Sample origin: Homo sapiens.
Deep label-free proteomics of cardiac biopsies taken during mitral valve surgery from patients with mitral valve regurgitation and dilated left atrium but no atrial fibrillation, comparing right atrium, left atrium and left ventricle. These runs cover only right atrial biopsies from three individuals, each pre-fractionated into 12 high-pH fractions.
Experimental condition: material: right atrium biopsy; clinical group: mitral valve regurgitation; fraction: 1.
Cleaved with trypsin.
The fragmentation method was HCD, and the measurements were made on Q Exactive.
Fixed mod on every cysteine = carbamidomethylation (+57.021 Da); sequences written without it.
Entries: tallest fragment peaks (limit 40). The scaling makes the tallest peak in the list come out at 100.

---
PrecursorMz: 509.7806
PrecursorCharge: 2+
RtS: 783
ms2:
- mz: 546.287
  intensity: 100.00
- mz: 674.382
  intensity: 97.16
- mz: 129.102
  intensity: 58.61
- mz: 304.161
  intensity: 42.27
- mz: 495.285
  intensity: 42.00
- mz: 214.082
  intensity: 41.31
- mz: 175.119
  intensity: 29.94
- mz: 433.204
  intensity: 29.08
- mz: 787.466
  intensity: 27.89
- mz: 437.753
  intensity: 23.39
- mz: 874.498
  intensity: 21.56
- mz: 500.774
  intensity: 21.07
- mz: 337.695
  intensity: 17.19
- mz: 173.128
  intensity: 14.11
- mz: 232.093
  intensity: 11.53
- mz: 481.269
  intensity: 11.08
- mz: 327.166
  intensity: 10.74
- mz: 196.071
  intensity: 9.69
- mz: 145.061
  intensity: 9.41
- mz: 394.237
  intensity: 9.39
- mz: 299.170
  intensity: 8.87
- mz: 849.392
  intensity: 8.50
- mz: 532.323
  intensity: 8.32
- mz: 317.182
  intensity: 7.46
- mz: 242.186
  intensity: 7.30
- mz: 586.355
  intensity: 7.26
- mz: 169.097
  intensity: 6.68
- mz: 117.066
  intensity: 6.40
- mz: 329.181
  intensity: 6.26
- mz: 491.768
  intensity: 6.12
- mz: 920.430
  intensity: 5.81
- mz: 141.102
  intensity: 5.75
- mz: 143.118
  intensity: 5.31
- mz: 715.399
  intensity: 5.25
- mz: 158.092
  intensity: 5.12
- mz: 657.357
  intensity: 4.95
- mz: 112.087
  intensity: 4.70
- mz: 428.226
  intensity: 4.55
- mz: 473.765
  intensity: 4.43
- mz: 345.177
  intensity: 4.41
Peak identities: 175.119: y1 +R, 304.161: y2 +E, 433.204: y3 +E, 546.287: y4 +I, 674.382: y5 +K, 337.695: y5++, 787.466: y6 +L, 394.237: y6++, 874.498: y7 +S, 437.753: y7++, 481.269: y8++ +S, 145.061: b2 +GS, 232.093: b3 +S, 345.177: b4 +L, 586.355: b6 +KI, 715.399: b7 +E, 158.092: y1-NH3, 657.357: y5-NH3, 329.181: y5-NH3++, 214.082: b3-H2O, 327.166: b4-H2O, 117.066: a2, 317.182: a4, 500.774: precursor-H2O++, 242.186: internal LK, 112.087: Imm-R-NH3
Top hit: GSSLKIEER
Est. probability: 99%
Mods: none; Calculated mass: 1017.5455 Da; Precursor mass error: +1.2 ppm; Backbone bonds with an ion: 8 of 8; Protein: Caldesmon (CALD1, Q05682); Position in protein: 641-649